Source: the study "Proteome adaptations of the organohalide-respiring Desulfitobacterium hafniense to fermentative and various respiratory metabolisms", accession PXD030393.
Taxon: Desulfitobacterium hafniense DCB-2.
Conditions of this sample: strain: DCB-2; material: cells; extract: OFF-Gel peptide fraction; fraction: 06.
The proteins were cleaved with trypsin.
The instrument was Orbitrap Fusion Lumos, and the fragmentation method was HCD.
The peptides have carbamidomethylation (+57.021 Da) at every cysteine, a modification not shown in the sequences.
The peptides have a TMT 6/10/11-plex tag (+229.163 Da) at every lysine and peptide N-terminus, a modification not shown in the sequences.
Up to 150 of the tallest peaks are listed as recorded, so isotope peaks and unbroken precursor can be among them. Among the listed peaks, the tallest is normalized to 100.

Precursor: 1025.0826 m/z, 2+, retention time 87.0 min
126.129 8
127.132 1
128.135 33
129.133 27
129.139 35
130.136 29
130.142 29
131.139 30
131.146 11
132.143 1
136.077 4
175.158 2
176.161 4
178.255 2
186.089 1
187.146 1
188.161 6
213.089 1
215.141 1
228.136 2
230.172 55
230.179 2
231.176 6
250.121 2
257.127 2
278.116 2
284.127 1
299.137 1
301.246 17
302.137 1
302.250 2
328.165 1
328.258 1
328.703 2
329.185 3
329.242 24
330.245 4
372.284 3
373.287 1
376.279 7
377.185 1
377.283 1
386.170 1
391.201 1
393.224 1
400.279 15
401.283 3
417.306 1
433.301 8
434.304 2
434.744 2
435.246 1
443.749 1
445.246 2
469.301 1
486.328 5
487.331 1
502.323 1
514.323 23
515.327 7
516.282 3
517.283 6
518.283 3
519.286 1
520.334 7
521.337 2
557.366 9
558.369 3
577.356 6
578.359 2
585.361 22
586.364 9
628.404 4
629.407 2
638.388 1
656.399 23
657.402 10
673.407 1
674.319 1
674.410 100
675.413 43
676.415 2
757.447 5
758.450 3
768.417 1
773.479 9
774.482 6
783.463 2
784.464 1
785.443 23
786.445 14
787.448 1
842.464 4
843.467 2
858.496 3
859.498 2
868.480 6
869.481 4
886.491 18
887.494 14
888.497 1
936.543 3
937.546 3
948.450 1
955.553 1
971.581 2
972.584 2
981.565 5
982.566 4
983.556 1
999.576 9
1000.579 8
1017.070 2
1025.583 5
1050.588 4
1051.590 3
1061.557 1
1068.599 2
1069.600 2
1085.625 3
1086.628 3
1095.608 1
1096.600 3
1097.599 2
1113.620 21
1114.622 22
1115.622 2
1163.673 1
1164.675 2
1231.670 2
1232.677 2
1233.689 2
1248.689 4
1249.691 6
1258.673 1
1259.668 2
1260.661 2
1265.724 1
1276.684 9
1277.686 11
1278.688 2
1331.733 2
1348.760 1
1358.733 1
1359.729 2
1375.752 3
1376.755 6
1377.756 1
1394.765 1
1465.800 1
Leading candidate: VANAAETLNYVPGSGK
Match confidence: 99%
Mods: only the fixed ones | Elemental formula: C85[13C]8H151N21[15N]2O28 | Backbone bonds with an ion: 15 of 15 | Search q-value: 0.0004 | From protein: 3-chloro-4-hydroxyphenylacetate reductive dehalogenase (cprA, P81594) | Protein positions: 39-54
Peak annotations:
376.279	y1
433.301	y2
520.334	y3
577.356	y4
674.410	y5
773.479	y6
936.543	y7
1050.588	y8
1163.673	y9
768.417	y13²⁺
329.242	b1
400.279	b2
514.323	b3
585.361	b4
656.399	b5
785.443	b6
886.491	b7
999.576	b8
1113.620	b9
1276.684	b10
1375.752	b11
502.323	y3-H2O
517.283	y8-NH3²⁺
638.388	b5-H2O
868.480	b7-H2O
981.565	b8-H2O
1095.608	b9-H2O
1096.600	b9-NH3
1258.673	b10-H2O
1259.668	b10-NH3
1358.733	b11-NH3
301.246	a1
372.284	a2
486.328	a3
557.366	a4
628.404	a5
757.447	a6
858.496	a7
971.581	a8
1085.625	a9
1248.689	a10
186.089	int. AN
187.146	int. TL-CO
215.141	int. TL
228.136	int. LN
250.121	int. NY-CO
257.127	int. ANA
278.116	int. NY
284.127	int. AET-H2O
299.137	int. PGSG
302.137	int. AET
328.165	int. ANAA
329.185	int. TLN
377.185	int. NYV
386.170	int. NAAE
391.201	int. LNY
136.077	Imm-Y
230.172	cleaved tag
126.129	reporter
127.132	reporter
128.135	reporter
129.133	reporter
129.139	reporter
130.136	reporter
130.142	reporter
131.139	reporter
131.146	reporter
132.143	reporter isotope
231.176	cleaved tag isotope
302.250	a1 isotope
330.245	b1 isotope
373.287	a2 isotope
377.283	y1 isotope
401.283	b2 isotope
434.304	y2 isotope
487.331	a3 isotope
515.327	b3 isotope
521.337	y3 isotope
558.369	a4 isotope
578.359	y4 isotope
586.364	b4 isotope
629.407	a5 isotope
657.402	b5 isotope
675.413	y5 isotope
676.415	y5 2nd isotope
758.450	a6 isotope
774.482	y6 isotope
786.445	b6 isotope
787.448	b6 2nd isotope
859.498	a7 isotope
869.481	b7-H2O isotope
887.494	b7 isotope
888.497	b7 2nd isotope
937.546	y7 isotope
972.584	a8 isotope
982.566	b8-H2O isotope
1000.579	b8 isotope
1051.590	y8 isotope
1086.628	a9 isotope
1097.599	b9-NH3 isotope
1114.622	b9 isotope
1115.622	b9 2nd isotope
1164.675	y9 isotope
1249.691	a10 isotope
1260.661	b10-NH3 isotope
1277.686	b10 isotope
1278.688	b10 2nd isotope
1359.729	b11-NH3 isotope